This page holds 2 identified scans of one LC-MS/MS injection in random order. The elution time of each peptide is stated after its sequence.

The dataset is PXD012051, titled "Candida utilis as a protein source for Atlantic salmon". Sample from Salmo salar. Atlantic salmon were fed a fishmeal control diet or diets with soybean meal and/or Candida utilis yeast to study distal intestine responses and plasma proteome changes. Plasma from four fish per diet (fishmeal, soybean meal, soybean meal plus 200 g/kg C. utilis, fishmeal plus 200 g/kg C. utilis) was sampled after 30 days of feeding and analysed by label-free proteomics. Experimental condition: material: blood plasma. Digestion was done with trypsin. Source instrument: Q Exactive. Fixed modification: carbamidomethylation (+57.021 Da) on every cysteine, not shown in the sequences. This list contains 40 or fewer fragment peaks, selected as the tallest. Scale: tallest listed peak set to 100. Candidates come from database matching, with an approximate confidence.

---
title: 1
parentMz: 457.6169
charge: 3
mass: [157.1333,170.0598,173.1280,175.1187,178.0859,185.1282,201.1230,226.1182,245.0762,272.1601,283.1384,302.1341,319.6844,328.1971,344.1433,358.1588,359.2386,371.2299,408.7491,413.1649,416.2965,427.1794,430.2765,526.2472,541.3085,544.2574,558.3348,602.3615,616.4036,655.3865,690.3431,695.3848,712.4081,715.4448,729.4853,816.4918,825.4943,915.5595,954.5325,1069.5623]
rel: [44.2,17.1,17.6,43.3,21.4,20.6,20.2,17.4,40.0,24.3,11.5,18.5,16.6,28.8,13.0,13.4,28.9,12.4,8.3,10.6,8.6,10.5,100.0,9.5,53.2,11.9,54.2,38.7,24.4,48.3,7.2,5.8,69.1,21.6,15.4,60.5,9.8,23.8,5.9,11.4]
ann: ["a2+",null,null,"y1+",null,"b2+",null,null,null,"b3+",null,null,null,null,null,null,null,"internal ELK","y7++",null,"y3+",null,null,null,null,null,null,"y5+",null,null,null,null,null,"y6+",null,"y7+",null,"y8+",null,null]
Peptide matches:
#1 ALSALVTLGELKR (prob. 99%)
Recorded at 80.7 min

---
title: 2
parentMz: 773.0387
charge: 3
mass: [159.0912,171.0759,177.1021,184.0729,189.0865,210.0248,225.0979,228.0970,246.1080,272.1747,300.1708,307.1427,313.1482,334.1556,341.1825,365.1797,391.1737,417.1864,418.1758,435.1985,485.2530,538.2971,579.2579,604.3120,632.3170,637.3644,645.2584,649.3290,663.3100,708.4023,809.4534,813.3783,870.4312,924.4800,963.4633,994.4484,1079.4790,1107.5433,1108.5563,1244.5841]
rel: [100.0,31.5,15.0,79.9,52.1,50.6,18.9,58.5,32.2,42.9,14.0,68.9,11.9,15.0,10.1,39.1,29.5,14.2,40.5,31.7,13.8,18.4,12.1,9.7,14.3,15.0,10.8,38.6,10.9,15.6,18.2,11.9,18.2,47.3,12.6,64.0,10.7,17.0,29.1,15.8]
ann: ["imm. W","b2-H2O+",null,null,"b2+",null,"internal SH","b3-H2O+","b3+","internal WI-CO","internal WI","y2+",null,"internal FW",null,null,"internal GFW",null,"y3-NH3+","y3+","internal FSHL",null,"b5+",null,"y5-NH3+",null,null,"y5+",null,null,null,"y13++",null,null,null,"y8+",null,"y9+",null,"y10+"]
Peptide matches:
#1 TSGFWIFFSHLTEDTIQCK (prob. 99%)
Recorded at 130.1 min